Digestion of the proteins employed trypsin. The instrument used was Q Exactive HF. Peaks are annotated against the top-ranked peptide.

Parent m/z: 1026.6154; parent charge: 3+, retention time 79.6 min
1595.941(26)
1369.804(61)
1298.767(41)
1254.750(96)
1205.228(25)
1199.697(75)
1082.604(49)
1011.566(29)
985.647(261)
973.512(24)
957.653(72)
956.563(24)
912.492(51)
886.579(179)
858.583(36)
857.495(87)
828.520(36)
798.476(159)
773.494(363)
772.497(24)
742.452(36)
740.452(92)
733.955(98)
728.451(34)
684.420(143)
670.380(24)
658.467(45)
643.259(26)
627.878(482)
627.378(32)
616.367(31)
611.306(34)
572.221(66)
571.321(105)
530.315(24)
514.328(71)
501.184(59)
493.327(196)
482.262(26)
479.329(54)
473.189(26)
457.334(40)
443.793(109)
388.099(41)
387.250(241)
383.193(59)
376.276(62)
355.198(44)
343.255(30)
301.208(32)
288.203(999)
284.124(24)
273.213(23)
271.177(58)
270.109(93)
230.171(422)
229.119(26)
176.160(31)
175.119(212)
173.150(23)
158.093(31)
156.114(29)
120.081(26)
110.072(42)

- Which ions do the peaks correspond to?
  175.119 = y1; 288.203 = y2; 571.321 = y5; 514.328 = y7++; 1199.697 = y9; 1298.767 = y10; 1369.804 = y11; 301.208 = b1; 658.467 = b2; 773.494 = b3; 387.250 = b3++; 886.579 = b4; 443.793 = b4++; 985.647 = b5; 493.327 = b5++; 1254.750 = b8; 627.878 = b8++; 684.420 = b9++; 733.955 = b10++; 1595.941 = b11; 798.476 = b11++; 158.093 = y1-NH3; 271.177 = y2-NH3; 273.213 = a1; 858.583 = a4; 957.653 = a5; 229.119 = int(DI); 270.109 = int(PGD); 284.124 = int(PAD); 383.193 = int(PGDI); 457.334 = int(K[TMT6plex]V); 482.262 = int(PGDIV); 530.315 = int(GDK[TMT6plex]); 611.306 = int(PGDIVE); 230.171 = tag ion

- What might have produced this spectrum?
  [TMT6plex]-AK[TMT6plex]DIVPGDIVEIAVGDK[TMT6plex]VPADIR
Chance of being right: 0.99

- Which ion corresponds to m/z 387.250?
  That's b3++ at m/z 387.250, in other words the first 3 residues (AKD), charge 2+.

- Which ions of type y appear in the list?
  y1, y2, y5, y7, y9, y10 and y11.